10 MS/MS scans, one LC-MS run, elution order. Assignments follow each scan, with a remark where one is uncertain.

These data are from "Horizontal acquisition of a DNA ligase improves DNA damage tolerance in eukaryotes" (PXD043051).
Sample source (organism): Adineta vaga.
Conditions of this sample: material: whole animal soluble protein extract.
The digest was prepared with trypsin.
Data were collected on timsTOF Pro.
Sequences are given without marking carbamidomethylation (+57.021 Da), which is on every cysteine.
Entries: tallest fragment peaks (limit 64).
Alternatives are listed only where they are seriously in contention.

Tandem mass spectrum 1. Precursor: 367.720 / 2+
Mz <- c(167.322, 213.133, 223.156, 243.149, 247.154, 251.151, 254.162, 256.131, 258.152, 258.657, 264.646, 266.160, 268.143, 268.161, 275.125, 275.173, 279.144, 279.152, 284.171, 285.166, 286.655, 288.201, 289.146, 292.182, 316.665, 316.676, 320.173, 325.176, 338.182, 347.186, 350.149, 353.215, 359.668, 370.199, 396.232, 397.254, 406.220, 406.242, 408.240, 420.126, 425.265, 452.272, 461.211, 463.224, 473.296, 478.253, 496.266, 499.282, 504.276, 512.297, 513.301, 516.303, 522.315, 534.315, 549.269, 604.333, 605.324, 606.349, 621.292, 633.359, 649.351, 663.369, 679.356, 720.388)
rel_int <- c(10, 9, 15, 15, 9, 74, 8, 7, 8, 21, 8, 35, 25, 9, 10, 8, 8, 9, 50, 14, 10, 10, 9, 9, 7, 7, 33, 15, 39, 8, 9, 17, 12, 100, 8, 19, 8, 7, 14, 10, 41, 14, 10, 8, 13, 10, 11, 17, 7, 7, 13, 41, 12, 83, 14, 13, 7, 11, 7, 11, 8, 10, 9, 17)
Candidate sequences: no peptide assigned

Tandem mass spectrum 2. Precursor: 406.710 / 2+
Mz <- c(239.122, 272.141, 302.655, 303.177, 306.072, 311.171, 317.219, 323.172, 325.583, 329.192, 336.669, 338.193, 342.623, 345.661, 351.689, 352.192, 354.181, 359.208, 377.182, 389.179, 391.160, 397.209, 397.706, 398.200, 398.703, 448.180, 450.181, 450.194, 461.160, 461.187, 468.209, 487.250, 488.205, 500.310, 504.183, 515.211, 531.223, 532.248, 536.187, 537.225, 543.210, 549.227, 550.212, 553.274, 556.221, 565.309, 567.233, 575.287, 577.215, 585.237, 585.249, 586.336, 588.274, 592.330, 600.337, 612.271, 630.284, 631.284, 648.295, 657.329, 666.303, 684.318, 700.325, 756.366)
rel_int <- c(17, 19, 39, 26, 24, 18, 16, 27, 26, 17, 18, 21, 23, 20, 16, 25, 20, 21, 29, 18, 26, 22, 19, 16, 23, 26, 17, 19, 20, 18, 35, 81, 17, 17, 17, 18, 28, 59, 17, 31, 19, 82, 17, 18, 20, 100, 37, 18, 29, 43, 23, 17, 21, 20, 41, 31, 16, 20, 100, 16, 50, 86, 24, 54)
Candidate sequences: not identified

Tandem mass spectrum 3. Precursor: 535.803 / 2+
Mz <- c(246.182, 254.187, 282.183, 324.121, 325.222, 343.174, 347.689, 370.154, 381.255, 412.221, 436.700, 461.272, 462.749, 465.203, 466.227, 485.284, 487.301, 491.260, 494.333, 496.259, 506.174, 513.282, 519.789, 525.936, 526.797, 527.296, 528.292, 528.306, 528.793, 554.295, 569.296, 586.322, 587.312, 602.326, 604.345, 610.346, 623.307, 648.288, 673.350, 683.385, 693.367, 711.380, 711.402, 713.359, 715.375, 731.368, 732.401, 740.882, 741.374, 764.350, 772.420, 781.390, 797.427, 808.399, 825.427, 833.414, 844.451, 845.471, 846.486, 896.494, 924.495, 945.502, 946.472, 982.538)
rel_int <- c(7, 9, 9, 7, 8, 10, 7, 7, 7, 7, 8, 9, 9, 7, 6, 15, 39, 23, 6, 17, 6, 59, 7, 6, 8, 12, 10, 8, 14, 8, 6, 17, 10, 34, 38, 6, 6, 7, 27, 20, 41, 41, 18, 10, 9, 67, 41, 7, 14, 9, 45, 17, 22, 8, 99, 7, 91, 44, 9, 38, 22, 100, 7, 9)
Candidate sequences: {"RADGLPTNVK": 0.75}
Interpreted peaks:
246.182 y2
343.174 b3
412.221 int. PTNV
461.272 y4
462.749 b9++
485.284 a5
496.259 b5-NH3
513.282 b5
526.797 prec-H2O++
527.296 prec-NH3++
683.385 a7
693.367 b7-H2O
711.380 b7
711.402 y7-NH3
797.427 a8
808.399 b8-NH3
825.427 b8
896.494 y9-H2O
924.495 b9

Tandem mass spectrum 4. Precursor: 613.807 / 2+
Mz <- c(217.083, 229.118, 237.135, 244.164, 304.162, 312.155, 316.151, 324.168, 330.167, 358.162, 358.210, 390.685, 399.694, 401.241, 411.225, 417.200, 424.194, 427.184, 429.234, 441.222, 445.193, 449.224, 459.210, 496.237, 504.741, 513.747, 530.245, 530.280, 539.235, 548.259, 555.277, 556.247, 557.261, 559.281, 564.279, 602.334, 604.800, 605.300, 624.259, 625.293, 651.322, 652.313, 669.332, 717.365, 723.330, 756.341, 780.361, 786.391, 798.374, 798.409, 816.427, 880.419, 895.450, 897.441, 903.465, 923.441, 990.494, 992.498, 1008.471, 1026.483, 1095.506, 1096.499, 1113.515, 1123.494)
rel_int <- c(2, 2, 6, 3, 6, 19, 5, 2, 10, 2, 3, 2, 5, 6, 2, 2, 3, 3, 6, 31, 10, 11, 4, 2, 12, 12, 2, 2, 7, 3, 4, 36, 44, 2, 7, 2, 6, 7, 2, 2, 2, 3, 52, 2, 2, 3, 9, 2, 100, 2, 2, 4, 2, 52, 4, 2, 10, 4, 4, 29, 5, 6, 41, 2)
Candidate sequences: {"ISEIEVDHER": 0.90}
Molecular formula: C51H83N15O20
Intensity explained: 56%
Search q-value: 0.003
Stretches of unproven order: I4-V6, E9-R10
Interpreted peaks:
217.083 int. SE
229.118 int. EV
304.162 y2
312.155 b3-H2O
330.167 b3
424.194 y3-NH3
441.222 y3
449.224 y7++
459.210 int. SEIE
504.741 y8-H2O++
513.747 y8++
548.259 y9-H2O++
556.247 y4
557.261 y9++
604.800 prec-H2O++
605.300 prec-H2O++ iso1
786.391 b7
880.419 y7-NH3
895.450 a8
897.441 y7
923.441 b8
1008.471 y8-H2O
1026.483 y8
1095.506 y9-H2O
1096.499 y9-NH3
1113.515 y9

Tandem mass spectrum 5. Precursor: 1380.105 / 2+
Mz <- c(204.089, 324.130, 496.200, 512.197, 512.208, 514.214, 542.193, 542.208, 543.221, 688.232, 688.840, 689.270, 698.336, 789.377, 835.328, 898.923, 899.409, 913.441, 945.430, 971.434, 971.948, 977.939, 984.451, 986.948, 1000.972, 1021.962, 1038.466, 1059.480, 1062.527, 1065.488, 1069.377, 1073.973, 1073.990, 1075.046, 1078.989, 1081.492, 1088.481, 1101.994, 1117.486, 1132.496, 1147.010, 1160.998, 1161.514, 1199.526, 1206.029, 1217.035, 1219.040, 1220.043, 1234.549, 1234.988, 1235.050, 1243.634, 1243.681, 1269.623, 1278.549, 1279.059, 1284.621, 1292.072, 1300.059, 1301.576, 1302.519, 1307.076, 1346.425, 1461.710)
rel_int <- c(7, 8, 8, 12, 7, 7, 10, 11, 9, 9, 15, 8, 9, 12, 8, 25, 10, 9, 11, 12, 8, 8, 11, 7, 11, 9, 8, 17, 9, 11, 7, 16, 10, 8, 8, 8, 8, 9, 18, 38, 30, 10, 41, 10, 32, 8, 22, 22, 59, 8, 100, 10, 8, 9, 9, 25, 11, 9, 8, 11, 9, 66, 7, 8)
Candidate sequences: not identified

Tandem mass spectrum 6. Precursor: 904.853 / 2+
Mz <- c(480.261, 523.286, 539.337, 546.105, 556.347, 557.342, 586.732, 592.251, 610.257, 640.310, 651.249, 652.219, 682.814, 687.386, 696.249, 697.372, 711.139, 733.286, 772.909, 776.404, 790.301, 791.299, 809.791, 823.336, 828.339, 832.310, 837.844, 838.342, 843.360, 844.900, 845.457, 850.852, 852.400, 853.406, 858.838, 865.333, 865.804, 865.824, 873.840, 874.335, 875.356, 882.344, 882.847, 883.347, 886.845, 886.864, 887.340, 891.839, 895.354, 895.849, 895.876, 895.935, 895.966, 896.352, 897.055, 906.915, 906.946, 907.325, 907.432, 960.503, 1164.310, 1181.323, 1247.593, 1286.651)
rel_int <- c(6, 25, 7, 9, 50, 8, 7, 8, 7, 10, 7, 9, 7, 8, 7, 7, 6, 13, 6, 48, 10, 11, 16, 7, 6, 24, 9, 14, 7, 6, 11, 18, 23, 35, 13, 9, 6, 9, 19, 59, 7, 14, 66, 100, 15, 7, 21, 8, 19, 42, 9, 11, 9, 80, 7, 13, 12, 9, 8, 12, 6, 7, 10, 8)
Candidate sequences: no reliable match

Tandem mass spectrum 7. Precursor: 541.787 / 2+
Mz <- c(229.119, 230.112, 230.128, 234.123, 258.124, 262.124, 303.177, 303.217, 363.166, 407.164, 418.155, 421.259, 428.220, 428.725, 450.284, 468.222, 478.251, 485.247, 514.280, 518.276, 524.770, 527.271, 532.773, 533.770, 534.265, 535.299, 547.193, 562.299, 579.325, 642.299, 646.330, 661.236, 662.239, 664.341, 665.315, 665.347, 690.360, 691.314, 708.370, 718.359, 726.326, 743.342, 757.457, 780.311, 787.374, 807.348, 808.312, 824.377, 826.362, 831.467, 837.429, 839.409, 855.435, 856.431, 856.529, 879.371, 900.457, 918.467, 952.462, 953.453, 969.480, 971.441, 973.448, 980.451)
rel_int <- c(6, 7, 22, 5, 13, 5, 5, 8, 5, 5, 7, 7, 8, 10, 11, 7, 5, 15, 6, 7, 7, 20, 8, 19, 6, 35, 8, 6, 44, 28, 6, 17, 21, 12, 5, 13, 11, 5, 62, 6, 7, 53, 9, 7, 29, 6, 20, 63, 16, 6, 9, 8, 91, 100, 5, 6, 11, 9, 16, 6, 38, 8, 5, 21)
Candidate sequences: {"LNFEEFKR": 0.98}
Molecular formula: C50H75N13O14
Intensity explained: 41%
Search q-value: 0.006
Stretches of unproven order: K7-R8
Interpreted peaks:
303.217 y2
428.220 y6++
450.284 y3
485.247 y7++
532.773 prec-H2O++
562.299 y4-NH3
579.325 y4
690.360 y5-H2O
708.370 y5
837.429 y6-H2O
855.435 y6
856.431 y6 iso1
952.462 y7-NH3
969.480 y7

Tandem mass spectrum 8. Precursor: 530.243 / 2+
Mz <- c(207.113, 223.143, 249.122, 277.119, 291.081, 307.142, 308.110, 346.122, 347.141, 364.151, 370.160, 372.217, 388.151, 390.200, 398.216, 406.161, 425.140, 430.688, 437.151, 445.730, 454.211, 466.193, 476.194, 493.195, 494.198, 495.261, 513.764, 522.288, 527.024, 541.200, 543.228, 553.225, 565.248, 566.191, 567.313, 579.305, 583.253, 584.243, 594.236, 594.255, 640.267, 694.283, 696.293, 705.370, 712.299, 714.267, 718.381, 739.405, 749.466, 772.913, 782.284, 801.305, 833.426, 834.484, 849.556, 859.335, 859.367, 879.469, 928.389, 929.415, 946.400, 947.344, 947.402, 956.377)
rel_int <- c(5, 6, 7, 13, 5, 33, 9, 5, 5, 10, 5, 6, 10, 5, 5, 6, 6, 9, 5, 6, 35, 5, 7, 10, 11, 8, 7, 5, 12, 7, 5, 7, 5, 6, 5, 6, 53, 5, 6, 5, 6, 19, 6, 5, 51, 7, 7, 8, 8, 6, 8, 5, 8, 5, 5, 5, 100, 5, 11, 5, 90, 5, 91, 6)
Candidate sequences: {"ISFEEFCK": 0.98}
Molecular formula: C48H70N10O15S
Intensity explained: 67%
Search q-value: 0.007
Stretches of unproven order: C7-K8
Interpreted peaks:
249.122 int. FE-CO
277.119 int. FE
307.142 y2
364.151 int. SFE
388.151 int. FEE-H2O
406.161 int. FEE
437.151 int. EFC
454.211 y3
493.195 int. SFEE
553.225 int. FEEF
565.248 y4-H2O
566.191 int. EEFC
583.253 y4
694.283 y5-H2O
712.299 y5
859.367 y6
928.389 y7-H2O
946.400 y7
947.402 y7 iso1

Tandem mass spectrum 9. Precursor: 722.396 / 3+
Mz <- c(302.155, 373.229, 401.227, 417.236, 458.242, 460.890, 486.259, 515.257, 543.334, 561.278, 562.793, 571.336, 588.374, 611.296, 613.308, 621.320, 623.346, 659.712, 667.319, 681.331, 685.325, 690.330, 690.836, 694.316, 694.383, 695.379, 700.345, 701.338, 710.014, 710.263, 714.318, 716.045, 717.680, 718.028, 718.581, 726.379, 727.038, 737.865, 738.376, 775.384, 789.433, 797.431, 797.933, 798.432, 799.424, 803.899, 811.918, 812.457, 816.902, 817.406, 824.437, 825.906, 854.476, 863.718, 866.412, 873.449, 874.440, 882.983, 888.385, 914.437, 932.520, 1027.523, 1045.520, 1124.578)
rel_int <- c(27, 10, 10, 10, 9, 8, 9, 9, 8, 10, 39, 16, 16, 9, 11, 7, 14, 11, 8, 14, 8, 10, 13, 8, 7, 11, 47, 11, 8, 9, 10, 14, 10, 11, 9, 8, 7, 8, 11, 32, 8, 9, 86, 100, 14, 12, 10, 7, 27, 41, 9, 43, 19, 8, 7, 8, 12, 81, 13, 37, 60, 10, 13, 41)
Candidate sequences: no reliable match
A peptide near this m/z would explain some peaks: AIHEEERNELASLGTLPIDVSQFYR (4+), giving y4 613.308, y5 700.345, y7 914.437, y8 1027.523, y9 1124.578

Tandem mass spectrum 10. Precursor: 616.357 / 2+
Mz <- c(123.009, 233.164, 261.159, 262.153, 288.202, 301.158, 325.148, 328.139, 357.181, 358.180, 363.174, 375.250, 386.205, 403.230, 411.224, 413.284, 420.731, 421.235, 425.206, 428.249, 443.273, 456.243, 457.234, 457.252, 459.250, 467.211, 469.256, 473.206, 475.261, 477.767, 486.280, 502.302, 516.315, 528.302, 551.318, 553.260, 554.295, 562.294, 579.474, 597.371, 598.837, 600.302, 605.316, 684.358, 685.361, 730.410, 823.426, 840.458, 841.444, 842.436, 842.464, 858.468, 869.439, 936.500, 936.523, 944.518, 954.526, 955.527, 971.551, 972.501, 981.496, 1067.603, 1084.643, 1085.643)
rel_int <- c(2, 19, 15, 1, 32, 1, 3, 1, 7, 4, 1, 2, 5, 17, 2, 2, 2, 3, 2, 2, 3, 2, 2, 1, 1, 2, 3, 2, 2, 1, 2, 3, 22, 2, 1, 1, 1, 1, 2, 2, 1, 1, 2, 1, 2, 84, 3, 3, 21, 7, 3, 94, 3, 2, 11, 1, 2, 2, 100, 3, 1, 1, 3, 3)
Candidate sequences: {"FILQDIVDLR": 0.98}
Molecular formula: C57H94N14O16
Intensity explained: 77%
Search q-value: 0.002
Stretches of unproven order: D5-I6, L9-R10
Interpreted peaks:
233.164 a2
261.159 b2
288.202 y2
386.205 y3-NH3
403.230 y3
420.731 y7-H2O++
456.243 int. QDIV
477.767 y8-NH3++
486.280 y8++
502.302 b4
597.371 y5-H2O
600.302 b5-NH3
730.410 b6
840.458 y7-H2O
841.444 y7-NH3
858.468 y7
954.526 y8-NH3
971.551 y8
1067.603 y9-NH3
1084.643 y9
1085.643 y9 iso1